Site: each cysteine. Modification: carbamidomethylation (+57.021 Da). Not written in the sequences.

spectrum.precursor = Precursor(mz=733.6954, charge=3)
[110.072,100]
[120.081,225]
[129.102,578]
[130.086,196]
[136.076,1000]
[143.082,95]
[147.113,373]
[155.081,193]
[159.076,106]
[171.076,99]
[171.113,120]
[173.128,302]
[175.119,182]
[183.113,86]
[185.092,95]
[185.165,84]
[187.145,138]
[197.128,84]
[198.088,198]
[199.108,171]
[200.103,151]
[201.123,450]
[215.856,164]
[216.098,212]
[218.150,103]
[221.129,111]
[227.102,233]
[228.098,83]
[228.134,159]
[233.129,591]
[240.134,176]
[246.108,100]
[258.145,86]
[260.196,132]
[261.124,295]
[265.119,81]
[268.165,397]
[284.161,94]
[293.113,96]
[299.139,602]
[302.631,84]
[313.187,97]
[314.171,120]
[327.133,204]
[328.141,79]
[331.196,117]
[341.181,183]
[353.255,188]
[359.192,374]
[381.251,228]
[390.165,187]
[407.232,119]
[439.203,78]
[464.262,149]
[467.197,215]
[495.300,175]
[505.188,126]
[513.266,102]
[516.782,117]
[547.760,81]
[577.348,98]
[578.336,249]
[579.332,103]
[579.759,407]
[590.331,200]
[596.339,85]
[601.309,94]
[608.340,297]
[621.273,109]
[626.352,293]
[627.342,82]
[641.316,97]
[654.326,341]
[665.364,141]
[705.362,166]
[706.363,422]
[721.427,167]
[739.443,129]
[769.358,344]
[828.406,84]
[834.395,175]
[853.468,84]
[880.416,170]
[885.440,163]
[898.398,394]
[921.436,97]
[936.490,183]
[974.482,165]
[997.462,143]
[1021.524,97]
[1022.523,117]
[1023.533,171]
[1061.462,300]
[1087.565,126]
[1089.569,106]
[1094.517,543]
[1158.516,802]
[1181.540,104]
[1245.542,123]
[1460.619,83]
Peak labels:
- imm Y, 136.076
- y9, 1158.516
- y1-H2O, 129.102
- y9-CH4SO, 1094.517
- b2, 201.123
- y9++, 579.759
- int PGL, 268.165
- y7, 898.398
- b4, 359.192
- y1, 147.113
- y6, 769.358
- y5, 654.326
- a2, 173.128
- y8, 1061.462
- b7-H2O, 608.340
- b7, 626.352
- int PGLI, 381.251
- y5-CH4SO, 590.331
- y1-NH3, 130.086
- int PYE, 390.165
- b4-H2O, 341.181
- b3-H2O, 240.134
- y7-CH4SO, 834.395
- b8-H2O, 721.427
- y8-CH4SO, 997.462
- y2, 260.196
- b8, 739.443
- y10, 1245.542
- y3, 407.232
- a4, 331.196
- y10-CH4SO, 1181.540
- b6, 513.266
- int SGT, 246.108
- b3, 258.145
- b2-H2O, 183.113
- int PGLINT, 596.339
- b9, 853.468
- int SGT-H2O, 228.098
- y12, 1460.619
- y9-CH4SO++, 547.760
First choice: LSGTPGLINTSPYEDGW[Trp->Kynurenin]M[Oxidation]IK (0.90)
PTMs: oxidation to kynurenine on W17 and oxidation on M18
Chemical formula: C97H151N23O33S
Calculated monoisotopic mass: 2198.0565 Da
Precursor mass error: +3.6 ppm
Explained intensity: 52%
Bonds covered: 16 of 19
From protein: Glycine cleavage system H protein (LOC100824105, I1I5A3)

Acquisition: organism=Brachypodium distachyon. Sample conditions: material: leaf; health: healthy; extract: co-immunoprecipitation eluate, in-gel trypsin digest. Digestion of the proteins employed trypsin. The instrument in this experiment was Q Exactive HF; ions were fragmented by HCD.